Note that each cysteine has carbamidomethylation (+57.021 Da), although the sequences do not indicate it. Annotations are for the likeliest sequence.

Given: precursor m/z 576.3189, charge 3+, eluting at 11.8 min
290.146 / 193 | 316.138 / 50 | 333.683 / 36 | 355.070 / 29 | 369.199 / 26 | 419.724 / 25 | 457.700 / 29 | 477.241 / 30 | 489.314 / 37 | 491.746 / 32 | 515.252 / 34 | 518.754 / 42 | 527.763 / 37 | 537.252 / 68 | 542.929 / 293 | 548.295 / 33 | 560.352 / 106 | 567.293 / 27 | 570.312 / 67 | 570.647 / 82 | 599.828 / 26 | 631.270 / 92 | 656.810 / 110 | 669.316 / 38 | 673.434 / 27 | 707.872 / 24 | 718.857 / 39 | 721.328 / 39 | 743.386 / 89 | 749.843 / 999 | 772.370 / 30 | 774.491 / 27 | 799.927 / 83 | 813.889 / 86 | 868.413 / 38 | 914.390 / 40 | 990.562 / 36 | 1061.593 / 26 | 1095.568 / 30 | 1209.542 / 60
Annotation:
mz,ion
489.314,y4
560.352,y5 +A
673.434,y6 +I
774.491,y7 +T
990.562,y9 +TD
1061.593,y10 +A
599.828,y11++ +H
707.872,y13++ +SE
743.386,y14++ +A
799.927,y15++ +L
333.683,b6++
369.199,b7++ +A
419.724,b8++ +T
477.241,b9++ +D
527.763,b10++ +T
518.754,b10-H2O++
570.312,parent-H2O+++
570.647,parent-NH3+++
Call: KLASEHATDTIASVKR - 0.99
Formula: C73H127N23O25
Theoretical neutral mass: 1725.9373 Da
Precursor mass error: -1.4 ppm
Share of listed intensity explained: 26%
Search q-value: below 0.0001
Species: Myxococcus xanthus

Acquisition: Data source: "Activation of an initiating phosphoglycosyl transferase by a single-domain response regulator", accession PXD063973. The biological material was derived from Myxococcus xanthus DK 1622. Sample conditions: strain: DK1622 background; material: cells. The protease used was trypsin. Peptides were fragmented with HCD and the spectra were recorded on Orbitrap Exploris 480.